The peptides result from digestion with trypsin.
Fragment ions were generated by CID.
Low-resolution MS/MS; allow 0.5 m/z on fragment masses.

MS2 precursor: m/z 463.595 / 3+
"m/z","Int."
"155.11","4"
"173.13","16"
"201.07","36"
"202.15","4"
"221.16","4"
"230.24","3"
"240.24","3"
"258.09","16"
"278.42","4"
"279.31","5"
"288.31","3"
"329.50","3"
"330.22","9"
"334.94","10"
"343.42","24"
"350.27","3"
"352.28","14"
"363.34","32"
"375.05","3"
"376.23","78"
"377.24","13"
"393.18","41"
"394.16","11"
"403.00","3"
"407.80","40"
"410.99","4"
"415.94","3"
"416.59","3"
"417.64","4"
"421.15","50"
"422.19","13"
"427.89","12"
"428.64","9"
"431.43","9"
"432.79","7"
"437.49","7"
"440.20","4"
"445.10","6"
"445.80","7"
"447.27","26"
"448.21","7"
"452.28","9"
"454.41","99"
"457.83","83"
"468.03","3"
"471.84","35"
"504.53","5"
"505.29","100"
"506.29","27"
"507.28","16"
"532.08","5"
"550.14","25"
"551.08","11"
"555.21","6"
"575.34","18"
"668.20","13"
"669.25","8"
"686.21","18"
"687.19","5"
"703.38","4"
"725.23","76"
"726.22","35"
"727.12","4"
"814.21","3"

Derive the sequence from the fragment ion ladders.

Precursor m/z 463.595 at 3+ works out to 1387.763 Da neutral mass.

y series | from C-terminus | start H2O + H+ (19.018):
y1 376.23: +357.21 = K(+229.16)
y2 447.27: +71.04 = A
y3 575.34: +128.07 = Q
y4 703.38: +128.04 = Q
Remaining mass between the last y ion and MH+: 685.39 = possibly K(+229.16) + V, after taking off the terminal +229.16 (order not shown)

Stepping through the b ions from the N-terminus, beginning from a proton (1.007):
b? 555.21: +554.20 = a stretch that the mass alone does not identify
b? 686.21: +131.00 = M

That gives <554.20>MQQAK(+229.16); these steps do not settle the rest.

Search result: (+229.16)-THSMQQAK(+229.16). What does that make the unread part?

(+229.16)-THS accounts for the 554.20 gap (calc. 554.302).
Calculated mass 1387.765 Da; observed 1387.763 Da.

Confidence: 0.99
Assignments: [(457.83, "prec-H2O(3+)"), (376.23, "y_1"), (407.80, "b_5(2+)"), (471.84, "b_6(2+)"), (447.27, "y_2"), (575.34, "y_3"), (686.21, "b_4"), (352.28, "y_4(2+)"), (377.24, "y_1+i"), (452.28, "y_6-H2O(2+)"), (448.21, "y_2+i"), (555.21, "b_3"), (687.19, "b_4+i"), (703.38, "y_4"), (417.64, "y_5(2+)"), (440.20, "a_2")]